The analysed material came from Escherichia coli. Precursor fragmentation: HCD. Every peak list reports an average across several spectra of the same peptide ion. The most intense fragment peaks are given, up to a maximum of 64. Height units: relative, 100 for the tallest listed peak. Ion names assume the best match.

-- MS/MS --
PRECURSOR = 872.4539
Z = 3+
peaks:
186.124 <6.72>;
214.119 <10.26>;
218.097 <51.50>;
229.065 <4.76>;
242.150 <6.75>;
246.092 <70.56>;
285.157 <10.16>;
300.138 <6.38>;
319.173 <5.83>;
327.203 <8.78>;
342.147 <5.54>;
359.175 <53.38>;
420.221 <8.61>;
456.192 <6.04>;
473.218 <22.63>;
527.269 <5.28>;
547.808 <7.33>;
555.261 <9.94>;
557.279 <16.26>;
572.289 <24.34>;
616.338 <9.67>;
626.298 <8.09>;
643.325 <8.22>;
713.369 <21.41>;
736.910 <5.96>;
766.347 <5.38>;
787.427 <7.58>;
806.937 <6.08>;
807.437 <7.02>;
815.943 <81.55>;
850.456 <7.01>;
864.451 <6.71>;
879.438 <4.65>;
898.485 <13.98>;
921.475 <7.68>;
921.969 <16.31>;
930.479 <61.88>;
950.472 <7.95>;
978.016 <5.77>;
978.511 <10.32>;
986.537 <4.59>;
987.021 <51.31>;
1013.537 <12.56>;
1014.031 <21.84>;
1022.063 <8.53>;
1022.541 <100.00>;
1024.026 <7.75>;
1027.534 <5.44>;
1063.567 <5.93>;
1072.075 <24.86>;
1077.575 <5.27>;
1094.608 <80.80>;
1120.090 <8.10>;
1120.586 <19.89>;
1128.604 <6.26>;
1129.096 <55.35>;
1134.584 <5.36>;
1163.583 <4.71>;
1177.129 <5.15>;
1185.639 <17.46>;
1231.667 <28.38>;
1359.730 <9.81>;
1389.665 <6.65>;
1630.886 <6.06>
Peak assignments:
m/z 319.173: y3 +GSR
m/z 420.221: y4 +T
m/z 557.279: y5 +H
m/z 713.369: y7 +GV
m/z 930.479: y17 2+
m/z 987.021: y18 2+ +L
m/z 1022.541: y19 2+ +A
m/z 1072.075: y20 2+ +V
m/z 1129.096: y21 2+ +N
m/z 1185.639: y22 2+ +I
m/z 246.092: b2 +NM
m/z 359.175: b3 +I
m/z 473.218: b4 +N
m/z 572.289: b5 +V
m/z 643.325: b6 +A
m/z 1077.575: y10-H2O
m/z 807.437: y15-H2O 2+
m/z 864.451: y16-H2O 2+
m/z 921.475: y17-H2O 2+
m/z 921.969: y17-NH3 2+
m/z 978.016: y18-H2O 2+
m/z 978.511: y18-NH3 2+
m/z 1013.537: y19-H2O 2+
m/z 1014.031: y19-NH3 2+
m/z 1063.567: y20-NH3 2+
m/z 1120.090: y21-H2O 2+
m/z 1120.586: y21-NH3 2+
m/z 1177.129: y22-NH3 2+
m/z 229.065: b2-NH3
m/z 342.147: b3-NH3
m/z 456.192: b4-NH3
m/z 555.261: b5-NH3
m/z 626.298: b6-NH3
m/z 218.097: a2
m/z 186.124: internal NV-CO
m/z 214.119: internal NV
m/z 242.150: internal LQ
m/z 285.157: internal NVA
m/z 327.203: internal INV
First choice: NMINVALNNGTLQHPVK[Carboxymethyl]GVHTGSR
Certainty: 90%
PTMs: carboxymethylation on K17; Calculated monoisotopic mass: 2614.3398 Da; Species: Escherichia coli; Stretches of unproven order: N1-M2, N8-K17, G18-V19, G22-R24